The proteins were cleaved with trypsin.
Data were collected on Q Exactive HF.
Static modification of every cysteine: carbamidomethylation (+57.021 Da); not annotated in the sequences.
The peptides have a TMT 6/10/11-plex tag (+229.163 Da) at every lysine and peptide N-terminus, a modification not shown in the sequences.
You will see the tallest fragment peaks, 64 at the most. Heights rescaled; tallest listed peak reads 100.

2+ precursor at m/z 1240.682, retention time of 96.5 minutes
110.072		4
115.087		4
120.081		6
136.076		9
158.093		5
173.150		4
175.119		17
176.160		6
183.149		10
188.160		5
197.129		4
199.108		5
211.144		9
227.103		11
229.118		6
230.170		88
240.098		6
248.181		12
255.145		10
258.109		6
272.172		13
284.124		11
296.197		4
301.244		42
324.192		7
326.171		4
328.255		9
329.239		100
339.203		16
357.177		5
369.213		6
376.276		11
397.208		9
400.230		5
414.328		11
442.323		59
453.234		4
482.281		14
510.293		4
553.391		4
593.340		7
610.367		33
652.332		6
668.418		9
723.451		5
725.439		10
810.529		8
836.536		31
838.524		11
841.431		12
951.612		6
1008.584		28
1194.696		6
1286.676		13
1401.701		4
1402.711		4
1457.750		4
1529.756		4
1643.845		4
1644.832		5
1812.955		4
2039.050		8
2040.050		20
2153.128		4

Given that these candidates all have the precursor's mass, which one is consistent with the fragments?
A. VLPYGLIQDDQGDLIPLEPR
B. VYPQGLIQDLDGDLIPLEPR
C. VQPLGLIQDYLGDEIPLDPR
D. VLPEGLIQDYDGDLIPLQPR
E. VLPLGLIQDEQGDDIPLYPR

D: VLPEGLIQDYDGDLIPLQPR. Count of matched b and y ions: 6 for A, 4 for B, 5 for C, 20 for D and 5 for E.

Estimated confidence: 99%
Peak identities:
175.119  y1
272.172  y2
400.230  y3
610.367  y5
723.451  y6
836.536  y7
1008.584  y9
1286.676  y11
1401.701  y12
1529.756  y13
1812.955  y16
2039.050  y18
329.239  b1
442.323  b2
668.418  b4
725.439  b5
838.524  b6
951.612  b7
1194.696  b9
1644.832  b13
158.093  y1-NH3
255.145  y2-NH3
593.340  y5-NH3
301.244  a1
414.328  a2
810.529  a6
183.149  LP-CO internal
199.108  PE-CO internal
211.144  LP internal
227.103  PE internal
229.118  DL internal
284.124  PEG internal
339.203  PLQ internal
357.177  IQD internal
397.208  LPEG internal
510.293  PEGLI internal
136.076  imm Y
230.170  cleaved tag
1402.711  y12 isotope